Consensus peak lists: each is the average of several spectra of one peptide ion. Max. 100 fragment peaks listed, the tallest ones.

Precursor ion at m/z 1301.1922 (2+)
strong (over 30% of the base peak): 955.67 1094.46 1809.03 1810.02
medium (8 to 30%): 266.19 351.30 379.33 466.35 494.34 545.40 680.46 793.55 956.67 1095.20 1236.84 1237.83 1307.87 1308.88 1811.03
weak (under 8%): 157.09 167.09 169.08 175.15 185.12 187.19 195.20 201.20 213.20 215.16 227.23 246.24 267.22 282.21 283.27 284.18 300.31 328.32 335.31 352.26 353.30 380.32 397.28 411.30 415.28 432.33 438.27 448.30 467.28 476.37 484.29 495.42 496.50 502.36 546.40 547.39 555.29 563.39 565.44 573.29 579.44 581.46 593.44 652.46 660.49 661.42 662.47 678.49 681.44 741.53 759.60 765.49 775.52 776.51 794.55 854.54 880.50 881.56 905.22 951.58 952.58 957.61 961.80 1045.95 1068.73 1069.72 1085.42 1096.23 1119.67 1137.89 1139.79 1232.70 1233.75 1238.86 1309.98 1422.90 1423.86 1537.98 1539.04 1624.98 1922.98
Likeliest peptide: DVISPPALPSSDDAPAIPVVDLSVAR (prob. 0.99)
Monoisotopic mass: 2600.3697 Da
Bonds covered: 19 of 25
Fragment assignments: 175.15 = y1; 246.24 = y2; 432.33 = y4; 545.40 = y5; 660.49 = y6; 759.60 = y7; 955.67 = y9; 1068.73 = y10; 1139.79 = y11; 1236.84 = y12; 1307.87 = y13; 1422.90 = y14; 1537.98 = y15; 1624.98 = y16; 1809.03 = y18; 905.22 = y18^2+; 961.80 = y19^2+; 1094.46 = y22^2+; 1137.89 = y23^2+; 215.16 = b2; 680.46 = b7; 793.55 = b8; 741.53 = y7-H2O; 397.28 = b4-H2O; 494.34 = b5-H2O; 662.47 = b7-H2O; 775.52 = b8-H2O; 187.19 = a2; 300.31 = a3; 484.29 = a5; 581.46 = a6; 652.46 = a7; 765.49 = a8; 495.42 = b5-H2O 13C; 546.40 = y5 13C; 661.42 = y6 13C; 681.44 = b7 13C; 794.55 = b8 13C; 956.67 = y9 13C; 1069.72 = y10 13C; 1237.83 = y12 13C; 1308.88 = y13 13C; 1423.86 = y14 13C; 1539.04 = y15 13C; 1810.02 = y18 13C

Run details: Sample origin: Zea mays. Fragmentation: HCD. The fragment scans are low resolution (about ±0.5 m/z).